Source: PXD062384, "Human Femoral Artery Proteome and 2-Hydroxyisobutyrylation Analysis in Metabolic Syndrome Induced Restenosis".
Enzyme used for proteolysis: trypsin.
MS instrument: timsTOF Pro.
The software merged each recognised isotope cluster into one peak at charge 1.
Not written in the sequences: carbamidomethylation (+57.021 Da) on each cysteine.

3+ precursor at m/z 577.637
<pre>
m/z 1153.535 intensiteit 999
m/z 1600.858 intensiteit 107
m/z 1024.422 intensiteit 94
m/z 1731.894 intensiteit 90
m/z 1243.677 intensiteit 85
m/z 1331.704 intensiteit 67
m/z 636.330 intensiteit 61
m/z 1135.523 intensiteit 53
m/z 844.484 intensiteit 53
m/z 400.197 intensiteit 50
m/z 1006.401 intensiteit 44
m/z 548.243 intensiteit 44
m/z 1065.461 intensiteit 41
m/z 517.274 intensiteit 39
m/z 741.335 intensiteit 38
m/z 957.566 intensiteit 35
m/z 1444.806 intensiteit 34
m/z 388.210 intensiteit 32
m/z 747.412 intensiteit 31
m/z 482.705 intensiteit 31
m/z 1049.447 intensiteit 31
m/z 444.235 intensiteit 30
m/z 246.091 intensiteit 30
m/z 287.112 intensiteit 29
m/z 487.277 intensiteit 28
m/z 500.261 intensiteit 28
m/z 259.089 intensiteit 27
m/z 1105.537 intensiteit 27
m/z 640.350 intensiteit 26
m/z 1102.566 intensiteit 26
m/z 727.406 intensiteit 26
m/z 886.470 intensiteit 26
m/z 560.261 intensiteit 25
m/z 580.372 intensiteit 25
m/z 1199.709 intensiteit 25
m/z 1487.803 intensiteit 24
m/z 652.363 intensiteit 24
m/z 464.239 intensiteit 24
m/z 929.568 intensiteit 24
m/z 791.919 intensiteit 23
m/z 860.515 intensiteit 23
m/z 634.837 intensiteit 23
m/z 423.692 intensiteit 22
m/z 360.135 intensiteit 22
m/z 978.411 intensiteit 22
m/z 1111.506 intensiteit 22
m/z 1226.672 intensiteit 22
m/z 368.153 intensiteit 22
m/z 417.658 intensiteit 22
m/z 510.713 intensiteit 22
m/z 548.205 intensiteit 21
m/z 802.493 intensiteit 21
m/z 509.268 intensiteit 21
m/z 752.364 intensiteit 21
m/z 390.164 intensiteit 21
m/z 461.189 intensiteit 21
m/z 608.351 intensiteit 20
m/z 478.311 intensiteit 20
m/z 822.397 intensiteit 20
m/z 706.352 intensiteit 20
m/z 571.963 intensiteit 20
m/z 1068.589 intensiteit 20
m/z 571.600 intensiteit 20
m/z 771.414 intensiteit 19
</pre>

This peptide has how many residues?
Its length is 14 residues.

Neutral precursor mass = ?
By the relation M = (m/z − 1.00728) × 3, M is 1729.889 Da.

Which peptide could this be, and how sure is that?
MNNKPLFLHHVIMH (prob. 99%)

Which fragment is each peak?
b2 246.091 | b3 360.135 | y3 400.197 | y8(2+) 517.274 | parent-17(3+) 571.963 | y5 636.330 | y13-17(2+) 791.919 | y7 886.470 | y10 1243.677 | b11 1331.704